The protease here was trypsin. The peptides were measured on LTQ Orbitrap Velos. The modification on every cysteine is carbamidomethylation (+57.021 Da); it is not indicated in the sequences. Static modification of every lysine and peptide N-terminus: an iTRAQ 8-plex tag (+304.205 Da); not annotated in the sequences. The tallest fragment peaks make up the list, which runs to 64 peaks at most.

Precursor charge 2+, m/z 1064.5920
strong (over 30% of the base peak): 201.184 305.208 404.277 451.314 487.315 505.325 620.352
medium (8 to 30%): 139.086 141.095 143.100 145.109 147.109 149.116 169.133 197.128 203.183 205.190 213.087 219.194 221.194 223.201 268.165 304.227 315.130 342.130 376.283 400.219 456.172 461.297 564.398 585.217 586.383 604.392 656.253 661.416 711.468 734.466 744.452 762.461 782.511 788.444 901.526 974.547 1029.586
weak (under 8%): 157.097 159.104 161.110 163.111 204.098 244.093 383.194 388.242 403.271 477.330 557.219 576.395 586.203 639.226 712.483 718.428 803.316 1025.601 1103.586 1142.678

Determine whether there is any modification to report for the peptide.
No modifications to list.

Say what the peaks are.
157.097 int(VG), 213.087 int(PD), 244.093 int(EN), 315.130 int(NEA), 342.130 int(PDE), 376.283 a1, 404.277 b1, 451.314 y1, 456.172 int(PDEN), 477.330 a2, 487.315 b2-H2O, 505.325 b2, 564.398 y2, 576.395 a3, 586.383 b3-H2O, 604.392 b3, 656.253 int(PDENEA), 661.416 b4, 711.468 y3, 734.466 a5, 744.452 b5-H2O, 762.461 b5, 782.511 y4, 974.547 b7, 1025.601 y6, 1103.586 b8

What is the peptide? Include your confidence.
* VTVGTPDENEAFLK (prob. 0.99)

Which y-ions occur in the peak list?
y1, y2, y3, y4 and y6.

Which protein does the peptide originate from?
histidinol-phosphate transaminase (PHATRDRAFT_38891, B7G747), residues 350 to 363.

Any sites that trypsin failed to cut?
No missed cleavages.